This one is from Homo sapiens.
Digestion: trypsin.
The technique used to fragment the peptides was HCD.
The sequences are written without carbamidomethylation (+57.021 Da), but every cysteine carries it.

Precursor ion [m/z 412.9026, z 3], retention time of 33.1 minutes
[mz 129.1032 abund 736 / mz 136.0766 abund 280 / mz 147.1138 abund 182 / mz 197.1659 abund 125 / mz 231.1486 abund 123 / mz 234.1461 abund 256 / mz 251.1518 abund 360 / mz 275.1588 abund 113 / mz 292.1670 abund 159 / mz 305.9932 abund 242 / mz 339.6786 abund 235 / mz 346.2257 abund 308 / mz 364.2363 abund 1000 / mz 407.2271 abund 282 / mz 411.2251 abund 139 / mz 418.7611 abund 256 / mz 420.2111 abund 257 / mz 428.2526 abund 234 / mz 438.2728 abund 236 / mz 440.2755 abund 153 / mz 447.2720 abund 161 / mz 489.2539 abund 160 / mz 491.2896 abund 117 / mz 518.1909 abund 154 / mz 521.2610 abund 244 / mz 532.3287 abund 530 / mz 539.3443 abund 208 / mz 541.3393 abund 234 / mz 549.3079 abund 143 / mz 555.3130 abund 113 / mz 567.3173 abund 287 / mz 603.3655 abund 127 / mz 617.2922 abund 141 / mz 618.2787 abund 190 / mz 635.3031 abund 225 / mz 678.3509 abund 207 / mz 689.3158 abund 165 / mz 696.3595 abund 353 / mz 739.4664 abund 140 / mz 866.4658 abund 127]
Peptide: KIQ[Deamidated]GIEEYKK (0.99)
Modifications: deamidation on Q3 | Molecular formula: C56H93N13O18 | Theoretical neutral mass: 1235.6762 Da | Error: +7.9 ppm | Explained intensity: 41% | Protein match: Cytoplasmic dynein 1 light intermediate chain 1 (DYNC1LI1, Q9Y6G9) | Position in protein: 86-95 | Organism: Homo sapiens | Order not shown by the fragments: K1-Q3, Y8-K9
Assignments: y1 147.11 | y3 438.27 | y4 567.32 | y5 696.36 | y7 866.47 | b4 428.25 | b5 541.34 | y1-18 129.10 | y4-18 549.31 | y4-18^2 275.16 | y5-18 678.35 | y5-18^2 339.68 | y8-18^2 489.25 | b4-17 411.23 | p-17^3 407.23 | imm. Y 136.08